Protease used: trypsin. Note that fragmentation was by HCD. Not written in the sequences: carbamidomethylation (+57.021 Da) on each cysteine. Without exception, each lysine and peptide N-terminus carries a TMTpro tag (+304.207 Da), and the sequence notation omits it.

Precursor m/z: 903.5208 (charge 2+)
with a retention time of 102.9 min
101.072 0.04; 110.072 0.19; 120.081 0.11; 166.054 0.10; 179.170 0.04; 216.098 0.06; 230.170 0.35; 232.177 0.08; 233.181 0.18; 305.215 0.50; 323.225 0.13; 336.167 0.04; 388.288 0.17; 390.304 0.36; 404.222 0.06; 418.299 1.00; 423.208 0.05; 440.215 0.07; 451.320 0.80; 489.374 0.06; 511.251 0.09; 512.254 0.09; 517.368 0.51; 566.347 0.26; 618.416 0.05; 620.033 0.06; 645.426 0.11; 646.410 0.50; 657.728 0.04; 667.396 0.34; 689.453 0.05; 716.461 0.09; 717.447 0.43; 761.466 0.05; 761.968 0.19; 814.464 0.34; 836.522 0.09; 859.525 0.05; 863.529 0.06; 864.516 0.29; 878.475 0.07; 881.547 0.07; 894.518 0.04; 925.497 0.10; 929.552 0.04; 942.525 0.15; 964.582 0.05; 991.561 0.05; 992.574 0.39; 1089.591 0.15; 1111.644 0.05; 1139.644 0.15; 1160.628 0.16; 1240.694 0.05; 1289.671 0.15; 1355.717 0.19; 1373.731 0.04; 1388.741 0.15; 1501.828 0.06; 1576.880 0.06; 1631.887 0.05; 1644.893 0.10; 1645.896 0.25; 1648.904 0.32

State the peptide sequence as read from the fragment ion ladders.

The precursor sits at m/z 903.5208 with charge 2+, so the neutral mass is 1805.027 Da.

Stepping through the y ions from the C-terminus, beginning from water plus a proton (19.018):
y1 451.320: +432.302 = K(+304.21)
y2 566.347: +115.027 = D
y3 667.396: +101.049 = T
y4 814.464: +147.068 = F
y5 942.525: +128.061 = Q
y6 1089.591: +147.066 = F
y7 1160.628: +71.037 = A
y8 1289.671: +129.043 = a mass that would fit E
y9 1388.741: +99.070 = V
What is left from the last y ion to MH+: 417.29 = L/I with the terminal +304.21

The b series goes from the N-terminus, and its starting value is a proton (1.007):
b1 418.299: +417.292 = L/I with the terminal +304.21
b2 517.368: +99.069 = V
b3 646.410: +129.042 = a mass that would fit E
b4 717.447: +71.037 = A
b5 864.516: +147.069 = F
b6 992.574: +128.058 = Q
b7 1139.644: +147.070 = F
b8 1240.694: +101.050 = T
b9 1355.717: +115.023 = D
MH+ - H2O - last b ion: 432.31 = K(+304.21)

Partial sequence: LV[gap 129.042]AFQFTDK. I and L are not distinguished.

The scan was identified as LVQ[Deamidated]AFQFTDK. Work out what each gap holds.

- Q[Deamidated]: calculated 129.043, observed 129.042
Whole peptide: calculated 1805.022 Da, measured 1805.027.

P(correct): 0.99
Assigned peaks: 101.072 = Q immonium, 120.081 = F immonium, 305.215 = cleaved tag, 390.304 = a1, 418.299 = b1, 451.320 = y1, 489.374 = a2, 517.368 = b2, 566.347 = y2, 618.416 = a3, 646.410 = b3, 667.396 = y3, 689.453 = a4, 717.447 = b4, 814.464 = y4, 836.522 = a5, 864.516 = b5, 894.518 = precursor-H2O++, 925.497 = y5-NH3, 942.525 = y5, 964.582 = a6, 992.574 = b6, 1089.591 = y6, 1111.644 = a7, 1139.644 = b7, 1160.628 = y7, 1240.694 = b8, 1289.671 = y8, 1355.717 = b9, 1388.741 = y9